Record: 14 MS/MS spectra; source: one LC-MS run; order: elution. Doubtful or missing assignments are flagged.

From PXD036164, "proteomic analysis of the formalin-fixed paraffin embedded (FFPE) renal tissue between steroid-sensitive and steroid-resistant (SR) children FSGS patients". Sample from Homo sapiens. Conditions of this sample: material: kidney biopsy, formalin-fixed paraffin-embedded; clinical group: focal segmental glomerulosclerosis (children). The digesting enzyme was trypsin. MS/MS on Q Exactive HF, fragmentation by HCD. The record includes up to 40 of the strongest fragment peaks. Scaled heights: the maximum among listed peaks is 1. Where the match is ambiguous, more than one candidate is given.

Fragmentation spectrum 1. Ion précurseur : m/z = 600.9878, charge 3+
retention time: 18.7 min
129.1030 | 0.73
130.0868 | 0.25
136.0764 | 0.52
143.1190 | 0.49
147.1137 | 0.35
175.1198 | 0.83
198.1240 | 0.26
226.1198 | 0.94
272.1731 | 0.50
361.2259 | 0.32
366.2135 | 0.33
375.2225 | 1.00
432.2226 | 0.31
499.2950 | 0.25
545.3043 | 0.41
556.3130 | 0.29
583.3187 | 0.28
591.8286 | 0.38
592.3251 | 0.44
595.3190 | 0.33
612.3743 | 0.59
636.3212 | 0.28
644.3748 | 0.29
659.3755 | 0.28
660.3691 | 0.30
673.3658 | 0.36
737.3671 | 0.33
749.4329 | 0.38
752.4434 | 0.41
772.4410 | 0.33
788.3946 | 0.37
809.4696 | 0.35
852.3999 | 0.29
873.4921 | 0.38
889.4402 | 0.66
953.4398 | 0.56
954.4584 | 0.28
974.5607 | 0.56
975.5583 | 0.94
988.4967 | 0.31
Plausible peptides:
* EK(+14.02)NLLHVTDTGVGM(+15.99)TR (0.65)
* E(+14.02)KNLLHVTDTGVGM(+15.99)TR (0.25)
Localization is not certain.
Matched peaks, taking the likeliest candidate: y1 at 175.1198, y6 at 636.3212, y7 at 737.3671, y8 at 852.3999, y9 at 953.4398, b4 at 499.2950, b5 at 612.3743, b6 at 749.4329, b6++ at 375.2225, b10++ at 583.3187, y7-CH4SO at 673.3658, y8-CH4SO at 788.3946, y9-CH4SO at 889.4402, b6-H2O++ at 366.2135, p-NH3+++ at 595.3190

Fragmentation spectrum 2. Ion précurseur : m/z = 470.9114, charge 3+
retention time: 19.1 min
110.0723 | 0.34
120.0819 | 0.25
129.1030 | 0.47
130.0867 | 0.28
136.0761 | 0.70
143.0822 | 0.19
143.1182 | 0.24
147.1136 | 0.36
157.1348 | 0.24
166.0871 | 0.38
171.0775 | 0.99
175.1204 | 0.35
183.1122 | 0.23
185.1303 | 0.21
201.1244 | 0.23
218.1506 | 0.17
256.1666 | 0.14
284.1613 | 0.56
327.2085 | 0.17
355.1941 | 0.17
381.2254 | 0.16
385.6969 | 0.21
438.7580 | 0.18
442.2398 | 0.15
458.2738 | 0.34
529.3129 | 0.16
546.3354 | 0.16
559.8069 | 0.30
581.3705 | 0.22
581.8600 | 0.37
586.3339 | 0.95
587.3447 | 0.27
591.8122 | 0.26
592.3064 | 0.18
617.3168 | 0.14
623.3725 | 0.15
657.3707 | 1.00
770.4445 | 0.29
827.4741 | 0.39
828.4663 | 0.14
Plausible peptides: unassigned

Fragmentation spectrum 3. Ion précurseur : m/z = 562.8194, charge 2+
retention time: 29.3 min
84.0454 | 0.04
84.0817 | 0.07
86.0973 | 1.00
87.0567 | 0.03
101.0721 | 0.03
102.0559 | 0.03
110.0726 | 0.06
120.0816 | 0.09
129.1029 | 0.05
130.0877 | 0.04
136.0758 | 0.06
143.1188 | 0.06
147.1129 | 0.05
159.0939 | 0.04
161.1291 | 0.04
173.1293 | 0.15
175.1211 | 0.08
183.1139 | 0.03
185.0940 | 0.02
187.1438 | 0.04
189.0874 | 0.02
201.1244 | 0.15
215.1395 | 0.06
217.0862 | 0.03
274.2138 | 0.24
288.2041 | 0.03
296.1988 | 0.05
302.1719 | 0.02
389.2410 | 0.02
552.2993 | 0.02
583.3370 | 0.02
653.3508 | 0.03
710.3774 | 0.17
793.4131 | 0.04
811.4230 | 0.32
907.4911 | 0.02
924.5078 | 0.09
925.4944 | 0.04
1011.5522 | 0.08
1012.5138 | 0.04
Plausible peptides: unknown

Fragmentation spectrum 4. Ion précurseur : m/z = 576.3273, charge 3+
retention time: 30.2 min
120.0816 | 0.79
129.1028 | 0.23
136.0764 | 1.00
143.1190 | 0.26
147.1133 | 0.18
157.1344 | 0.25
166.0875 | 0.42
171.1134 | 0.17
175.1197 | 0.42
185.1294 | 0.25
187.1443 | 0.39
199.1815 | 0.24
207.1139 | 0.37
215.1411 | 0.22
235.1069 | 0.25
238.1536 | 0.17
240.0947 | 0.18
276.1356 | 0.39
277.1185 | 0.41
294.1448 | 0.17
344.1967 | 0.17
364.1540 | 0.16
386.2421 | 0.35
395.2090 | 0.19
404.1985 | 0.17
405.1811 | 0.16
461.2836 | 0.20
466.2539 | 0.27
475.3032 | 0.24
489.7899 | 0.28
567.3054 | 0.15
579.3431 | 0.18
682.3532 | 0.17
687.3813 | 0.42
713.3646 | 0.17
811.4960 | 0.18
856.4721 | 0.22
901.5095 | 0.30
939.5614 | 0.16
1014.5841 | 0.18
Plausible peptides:
* YAEIVHLTLPDGTK(+14.02)R (0.80)
* YAEIVHLTLPD(+14.02)GTKR (0.05)
* anything else (0.15)
Localization is not certain.
Matched peaks, taking the likeliest candidate: y1 at 175.1197, y4 at 475.3032, y4++ at 238.1536, y6 at 687.3813, y6++ at 344.1967, y8 at 901.5095, y9 at 1014.5841, b2 at 235.1069, b3 at 364.1540, b6 at 713.3646, a2 at 207.1139, immonium Y at 136.0764

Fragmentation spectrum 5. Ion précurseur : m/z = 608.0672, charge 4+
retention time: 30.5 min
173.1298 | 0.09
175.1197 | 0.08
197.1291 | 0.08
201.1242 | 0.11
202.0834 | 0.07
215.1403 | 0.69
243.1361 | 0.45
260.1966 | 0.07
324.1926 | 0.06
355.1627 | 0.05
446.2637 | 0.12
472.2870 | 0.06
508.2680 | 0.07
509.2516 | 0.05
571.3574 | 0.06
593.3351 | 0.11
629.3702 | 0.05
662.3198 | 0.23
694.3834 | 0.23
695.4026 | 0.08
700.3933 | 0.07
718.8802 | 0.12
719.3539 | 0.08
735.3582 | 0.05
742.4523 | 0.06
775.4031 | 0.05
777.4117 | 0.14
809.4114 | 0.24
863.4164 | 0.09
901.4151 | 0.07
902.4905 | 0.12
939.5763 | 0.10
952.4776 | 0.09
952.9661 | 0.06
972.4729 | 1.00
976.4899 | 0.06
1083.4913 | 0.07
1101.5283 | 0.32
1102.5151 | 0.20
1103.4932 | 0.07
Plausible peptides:
* QLFHPEQLITGK(+14.02)EDAANNYAR (0.20)
* QLFHPEQLITGKE(+14.02)DAANNYAR (0.05)
* QLFHPEQLITGKED(+14.02)AANNYAR (0.05)
* anything else (0.70)
Localization is not certain.
Matched peaks, taking the likeliest candidate: y1 at 175.1197, y12++ at 662.3198, y14++ at 775.4031, y17++ at 952.4776, b4-H2O at 508.2680, b4-NH3 at 509.2516, b6-NH3 at 735.3582, b7-NH3 at 863.4164, b8-NH3 at 976.4899

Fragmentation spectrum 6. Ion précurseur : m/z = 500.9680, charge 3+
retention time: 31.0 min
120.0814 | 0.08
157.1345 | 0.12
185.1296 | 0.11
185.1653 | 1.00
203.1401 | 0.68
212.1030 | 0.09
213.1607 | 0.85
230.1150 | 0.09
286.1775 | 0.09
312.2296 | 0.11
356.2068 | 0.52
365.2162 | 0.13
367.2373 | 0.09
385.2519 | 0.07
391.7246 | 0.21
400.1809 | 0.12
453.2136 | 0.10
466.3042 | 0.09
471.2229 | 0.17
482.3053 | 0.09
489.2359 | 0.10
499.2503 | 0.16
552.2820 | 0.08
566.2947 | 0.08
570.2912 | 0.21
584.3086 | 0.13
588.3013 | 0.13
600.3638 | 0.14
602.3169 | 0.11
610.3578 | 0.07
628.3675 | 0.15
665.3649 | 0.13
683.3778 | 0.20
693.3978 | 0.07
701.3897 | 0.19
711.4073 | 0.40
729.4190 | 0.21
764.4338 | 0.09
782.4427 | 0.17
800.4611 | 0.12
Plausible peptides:
* TSIAIDTIINQK(+28.03)R (0.35)
* anything else (0.65)
Matched peaks: y10++ at 600.3638

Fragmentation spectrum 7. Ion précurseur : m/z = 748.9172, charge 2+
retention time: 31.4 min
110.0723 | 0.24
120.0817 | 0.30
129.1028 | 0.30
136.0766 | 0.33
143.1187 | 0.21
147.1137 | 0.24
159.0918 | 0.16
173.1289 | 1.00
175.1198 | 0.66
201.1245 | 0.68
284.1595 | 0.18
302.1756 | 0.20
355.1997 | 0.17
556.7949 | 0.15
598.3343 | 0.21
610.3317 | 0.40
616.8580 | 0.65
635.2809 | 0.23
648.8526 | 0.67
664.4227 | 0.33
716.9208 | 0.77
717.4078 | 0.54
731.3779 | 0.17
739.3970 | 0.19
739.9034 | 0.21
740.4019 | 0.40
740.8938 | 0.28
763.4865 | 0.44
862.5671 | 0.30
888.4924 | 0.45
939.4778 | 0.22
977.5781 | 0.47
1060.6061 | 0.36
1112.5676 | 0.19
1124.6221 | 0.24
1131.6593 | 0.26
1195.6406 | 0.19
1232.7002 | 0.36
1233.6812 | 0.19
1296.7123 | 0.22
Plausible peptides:
* TVTAM(+15.99)DVVYALK(+14.02)R (0.85)
* anything else (0.15)
Matched peaks: y1 at 175.1198, y5 at 664.4227, y6 at 763.4865, y7 at 862.5671, y8 at 977.5781, y9 at 1124.6221, y10 at 1195.6406, y10++ at 598.3343, y11 at 1296.7123, y11++ at 648.8526, b2 at 201.1245, b3 at 302.1756, b6 at 635.2809, y10-CH4SO at 1131.6593, y11-CH4SO++ at 616.8580, b3-H2O at 284.1595, b4-H2O at 355.1997, a2 at 173.1289, p-CH4SO++ at 716.9208, p-H2O++ at 739.9034, p-NH3++ at 740.4019, immonium Y at 136.0766

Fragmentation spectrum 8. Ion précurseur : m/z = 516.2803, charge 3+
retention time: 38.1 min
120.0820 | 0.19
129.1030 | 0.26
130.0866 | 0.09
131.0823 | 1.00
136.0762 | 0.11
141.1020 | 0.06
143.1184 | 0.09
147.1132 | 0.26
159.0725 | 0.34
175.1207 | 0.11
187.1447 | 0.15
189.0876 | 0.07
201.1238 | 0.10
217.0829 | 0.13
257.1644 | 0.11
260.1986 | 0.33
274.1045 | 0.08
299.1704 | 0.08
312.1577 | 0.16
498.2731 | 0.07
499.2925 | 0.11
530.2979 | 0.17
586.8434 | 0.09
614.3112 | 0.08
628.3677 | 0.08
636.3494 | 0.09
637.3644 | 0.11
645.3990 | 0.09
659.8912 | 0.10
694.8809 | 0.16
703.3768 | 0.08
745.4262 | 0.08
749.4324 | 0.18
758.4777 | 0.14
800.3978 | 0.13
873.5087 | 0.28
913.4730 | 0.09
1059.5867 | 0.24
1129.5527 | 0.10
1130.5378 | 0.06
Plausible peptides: no confident match

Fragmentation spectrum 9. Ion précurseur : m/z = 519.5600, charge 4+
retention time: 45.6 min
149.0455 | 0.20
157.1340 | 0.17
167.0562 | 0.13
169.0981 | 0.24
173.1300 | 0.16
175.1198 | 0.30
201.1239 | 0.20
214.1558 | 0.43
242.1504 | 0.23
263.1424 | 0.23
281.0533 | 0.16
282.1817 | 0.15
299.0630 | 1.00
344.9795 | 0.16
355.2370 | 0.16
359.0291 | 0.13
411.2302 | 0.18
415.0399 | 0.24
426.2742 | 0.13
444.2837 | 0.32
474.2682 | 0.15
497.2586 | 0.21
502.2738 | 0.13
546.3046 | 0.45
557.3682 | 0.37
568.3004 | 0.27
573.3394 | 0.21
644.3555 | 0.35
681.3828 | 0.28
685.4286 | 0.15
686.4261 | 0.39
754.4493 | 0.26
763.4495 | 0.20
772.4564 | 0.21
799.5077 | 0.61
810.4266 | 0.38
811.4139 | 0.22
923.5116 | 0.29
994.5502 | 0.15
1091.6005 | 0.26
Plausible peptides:
* K(+28.03)ISSIQSIVPALEIANAHR (0.75)
* (+28.03)-KISSIQSIVPALEIANAHR (0.10)
Localization is not certain.
Matched peaks, taking the likeliest candidate: y1 at 175.1198, y4 at 497.2586, y5 at 568.3004, y6 at 681.3828, y7 at 810.4266, y8 at 923.5116, y9 at 994.5502, y10 at 1091.6005, y10++ at 546.3046, b4 at 444.2837, b5 at 557.3682, b6 at 685.4286, b7 at 772.4564, b4-H2O at 426.2742, int. PAL at 282.1817

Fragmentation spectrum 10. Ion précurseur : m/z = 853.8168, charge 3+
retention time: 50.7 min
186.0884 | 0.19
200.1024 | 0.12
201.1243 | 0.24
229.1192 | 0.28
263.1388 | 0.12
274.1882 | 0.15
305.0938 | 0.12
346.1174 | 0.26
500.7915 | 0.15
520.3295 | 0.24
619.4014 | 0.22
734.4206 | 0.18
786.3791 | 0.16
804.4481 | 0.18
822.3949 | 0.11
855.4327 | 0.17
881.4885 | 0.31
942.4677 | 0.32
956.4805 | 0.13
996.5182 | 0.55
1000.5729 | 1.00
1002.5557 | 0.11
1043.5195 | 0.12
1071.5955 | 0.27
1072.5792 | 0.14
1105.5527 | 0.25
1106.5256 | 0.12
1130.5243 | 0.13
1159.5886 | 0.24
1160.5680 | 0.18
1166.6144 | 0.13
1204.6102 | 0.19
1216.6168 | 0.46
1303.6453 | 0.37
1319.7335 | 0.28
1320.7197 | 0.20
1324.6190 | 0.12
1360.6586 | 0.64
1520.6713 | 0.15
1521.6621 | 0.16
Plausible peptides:
* VETGVLK(+14.02)P(+15.99)GMVVTFAPVNVTTE(+14.02)VK (0.25)
* VETGVLK(+14.02)PGM(+15.99)VVTFAPVNVTTE(+14.02)VK (0.10)
* anything else (0.65)
Localization is not certain.
Matched peaks, taking the likeliest candidate: y7 at 804.4481, y9 at 1000.5729, y9++ at 500.7915, y10 at 1071.5955, y12 at 1319.7335, b2 at 229.1192, a2 at 201.1243

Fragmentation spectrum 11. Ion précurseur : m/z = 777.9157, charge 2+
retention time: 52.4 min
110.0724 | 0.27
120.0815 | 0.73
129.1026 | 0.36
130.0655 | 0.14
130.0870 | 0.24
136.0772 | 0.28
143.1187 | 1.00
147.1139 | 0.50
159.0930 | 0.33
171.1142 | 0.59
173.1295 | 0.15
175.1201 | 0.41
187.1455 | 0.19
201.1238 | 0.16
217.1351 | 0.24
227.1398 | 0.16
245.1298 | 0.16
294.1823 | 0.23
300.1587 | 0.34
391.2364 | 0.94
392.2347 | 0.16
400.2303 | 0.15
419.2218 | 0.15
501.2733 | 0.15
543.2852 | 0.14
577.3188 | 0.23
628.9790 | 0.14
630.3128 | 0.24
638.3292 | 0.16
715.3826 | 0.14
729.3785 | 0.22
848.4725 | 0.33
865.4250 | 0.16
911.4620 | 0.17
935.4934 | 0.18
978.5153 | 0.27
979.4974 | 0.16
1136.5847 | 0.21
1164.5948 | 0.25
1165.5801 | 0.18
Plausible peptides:
* FK(+14.02)EANNFLWPFK (0.60)
* FKE(+14.02)ANNFLWPFK (0.20)
* anything else (0.20)
Localization is not certain.
Matched peaks, taking the likeliest candidate: y1 at 147.1139, y2 at 294.1823, y3 at 391.2364, y4 at 577.3188, y9 at 1136.5847, b3 at 419.2218, b7 at 865.4250, b8 at 978.5153, b9 at 1164.5948, y1-H2O at 129.1026, y1-NH3 at 130.0870, immonium F at 120.0815, immonium W at 159.0930

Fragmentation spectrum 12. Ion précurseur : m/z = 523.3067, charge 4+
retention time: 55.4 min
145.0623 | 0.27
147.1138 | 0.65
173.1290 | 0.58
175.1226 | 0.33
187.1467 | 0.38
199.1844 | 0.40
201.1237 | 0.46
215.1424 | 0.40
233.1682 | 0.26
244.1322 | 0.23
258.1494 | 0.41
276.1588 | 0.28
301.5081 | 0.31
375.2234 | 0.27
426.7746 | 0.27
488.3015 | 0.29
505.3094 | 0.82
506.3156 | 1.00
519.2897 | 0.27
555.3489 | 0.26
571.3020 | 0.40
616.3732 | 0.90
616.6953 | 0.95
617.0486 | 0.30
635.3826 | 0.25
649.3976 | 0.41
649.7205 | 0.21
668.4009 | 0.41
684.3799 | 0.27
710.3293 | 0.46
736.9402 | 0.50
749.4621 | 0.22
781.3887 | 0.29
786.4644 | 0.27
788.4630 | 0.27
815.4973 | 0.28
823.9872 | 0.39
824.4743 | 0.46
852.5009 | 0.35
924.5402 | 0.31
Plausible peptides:
* SGVSLAALK(+28.03)KALAAAGYDVEK (0.20)
* SGVSLAALKK(+28.03)ALAAAGYDVEK (0.20)
* anything else (0.60)
Localization is not certain.
Matched peaks, taking the likeliest candidate: y1 at 147.1138, y2 at 276.1588, y3 at 375.2234, y6 at 710.3293, y7 at 781.3887, y15++ at 788.4630, y16++ at 823.9872, y18+++ at 616.3732, y19+++ at 649.3976, y20+++ at 668.4009, b2 at 145.0623, b3 at 244.1322, y2-H2O at 258.1494

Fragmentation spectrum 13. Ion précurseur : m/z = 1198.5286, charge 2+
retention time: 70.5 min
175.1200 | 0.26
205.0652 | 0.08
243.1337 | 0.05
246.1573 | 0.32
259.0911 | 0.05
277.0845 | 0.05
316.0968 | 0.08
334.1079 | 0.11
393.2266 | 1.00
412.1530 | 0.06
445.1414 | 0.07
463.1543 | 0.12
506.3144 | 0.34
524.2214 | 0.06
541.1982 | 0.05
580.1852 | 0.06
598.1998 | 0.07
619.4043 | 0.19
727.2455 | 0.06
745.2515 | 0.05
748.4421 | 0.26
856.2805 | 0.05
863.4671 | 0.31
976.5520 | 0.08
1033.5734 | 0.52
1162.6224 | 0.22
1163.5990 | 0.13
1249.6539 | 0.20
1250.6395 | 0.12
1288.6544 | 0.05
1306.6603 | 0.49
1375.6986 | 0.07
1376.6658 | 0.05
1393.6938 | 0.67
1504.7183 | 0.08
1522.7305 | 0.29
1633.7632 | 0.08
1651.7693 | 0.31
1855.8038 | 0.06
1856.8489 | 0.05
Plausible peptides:
* FC(+47.98)LEGM(+15.99)EESGSEGLDELIFAR (0.85)
* anything else (0.15)
Matched peaks: y1 at 175.1200, y2 at 246.1573, y3 at 393.2266, y4 at 506.3144, y5 at 619.4043, y6 at 748.4421, y7 at 863.4671, y8 at 976.5520, y9 at 1033.5734, y10 at 1162.6224, y11 at 1249.6539, y12 at 1306.6603, y13 at 1393.6938, y14 at 1522.7305, y15 at 1651.7693, y17 at 1855.8038, b3 at 412.1530, b4 at 541.1982, b6 at 745.2515, y12-H2O at 1288.6544, y13-H2O at 1375.6986, y13-NH3 at 1376.6658, y14-H2O at 1504.7183, y15-H2O at 1633.7632, b6-H2O at 727.2455, b7-H2O at 856.2805, int. GM(+15.99) at 205.0652, int. LE at 243.1337, int. M(+15.99)E at 277.0845, int. EGM(+15.99)-H2O at 316.0968, int. EGM(+15.99) at 334.1079, int. EGM(+15.99)E at 463.1543

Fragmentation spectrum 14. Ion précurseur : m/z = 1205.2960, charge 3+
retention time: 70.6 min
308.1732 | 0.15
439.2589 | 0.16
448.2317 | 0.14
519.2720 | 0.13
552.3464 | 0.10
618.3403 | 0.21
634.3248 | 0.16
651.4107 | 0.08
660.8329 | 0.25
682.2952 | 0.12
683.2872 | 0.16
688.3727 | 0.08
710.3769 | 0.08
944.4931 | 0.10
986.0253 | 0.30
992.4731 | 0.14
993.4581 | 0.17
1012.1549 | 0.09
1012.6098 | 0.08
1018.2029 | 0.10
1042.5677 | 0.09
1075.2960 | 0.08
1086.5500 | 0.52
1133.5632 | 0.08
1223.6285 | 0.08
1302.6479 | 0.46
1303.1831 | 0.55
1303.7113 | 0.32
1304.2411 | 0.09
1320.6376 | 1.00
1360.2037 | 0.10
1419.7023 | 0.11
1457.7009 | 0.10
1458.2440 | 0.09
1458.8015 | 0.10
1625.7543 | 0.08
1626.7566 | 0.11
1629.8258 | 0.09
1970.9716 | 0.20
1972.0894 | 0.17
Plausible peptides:
* QC(+47.98)IVAHPVNPPYYIPLVELVPHPETAPTTVDR (0.35)
* anything else (0.65)
Matched peaks: y6 at 688.3727, y10 at 1086.5500, y12 at 1320.6376, y12++ at 660.8329, y13 at 1419.7023, y13++ at 710.3769, y18++ at 986.0253, y19++ at 1042.5677, y12-H2O at 1302.6479, b6-H2O at 682.2952, b6-NH3 at 683.2872, b9-H2O at 992.4731, b9-NH3 at 993.4581, b14-H2O at 1625.7543, b14-NH3 at 1626.7566, int. VAH at 308.1732, int. HPVN at 448.2317, int. PPYYI at 634.3248, int. PLVELV at 651.4107